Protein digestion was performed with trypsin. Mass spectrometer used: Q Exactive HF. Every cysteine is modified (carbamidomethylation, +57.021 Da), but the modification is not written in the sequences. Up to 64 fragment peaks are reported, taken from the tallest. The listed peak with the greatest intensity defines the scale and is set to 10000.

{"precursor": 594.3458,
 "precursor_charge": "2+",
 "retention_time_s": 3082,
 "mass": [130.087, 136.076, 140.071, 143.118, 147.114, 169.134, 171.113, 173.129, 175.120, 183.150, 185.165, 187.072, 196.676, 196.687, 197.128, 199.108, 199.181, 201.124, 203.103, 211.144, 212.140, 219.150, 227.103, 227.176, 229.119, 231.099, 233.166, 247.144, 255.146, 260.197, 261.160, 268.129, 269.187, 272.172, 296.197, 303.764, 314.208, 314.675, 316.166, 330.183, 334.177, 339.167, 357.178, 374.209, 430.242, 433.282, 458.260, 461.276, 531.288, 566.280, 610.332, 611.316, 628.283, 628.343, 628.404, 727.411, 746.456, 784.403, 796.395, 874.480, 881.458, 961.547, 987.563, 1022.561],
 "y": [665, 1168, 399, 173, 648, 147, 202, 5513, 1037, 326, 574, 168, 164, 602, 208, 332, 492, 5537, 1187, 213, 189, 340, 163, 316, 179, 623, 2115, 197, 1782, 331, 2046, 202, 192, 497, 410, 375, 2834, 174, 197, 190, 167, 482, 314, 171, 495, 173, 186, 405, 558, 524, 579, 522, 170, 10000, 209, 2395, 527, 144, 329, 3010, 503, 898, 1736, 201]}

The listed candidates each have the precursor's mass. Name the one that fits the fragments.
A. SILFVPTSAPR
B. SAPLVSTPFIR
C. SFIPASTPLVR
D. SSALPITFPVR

Candidate A.

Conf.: confident, 99%
Fragment assignments: int. VP-CO (169.13) | int. PT-CO (171.11) | a(2)+ (173.13) | y(1)+ (175.12) | int. VP (197.13) | int. PT (199.11) | int. IL-CO (199.18) | b(2)+ (201.12) | int. FV-CO (219.15) | int. IL (227.18) | int. LF-CO (233.17) | int. FV (247.14) | y(2)-NH3+ (255.15) | int. LF (261.16) | y(2)+ (272.17) | b(3)-H2O+ (296.20) | b(3)+ (314.21) | y(6)++ (314.68) | int. PTSA (357.18) | y(4)+ (430.24) | a(4)+ (433.28) | b(4)+ (461.28) | y(5)+ (531.29) | y(6)-H2O+ (610.33) | y(6)-NH3+ (611.32) | y(6)+ (628.34) | y(7)+ (727.41) | y(8)+ (874.48) | y(9)+ (987.56)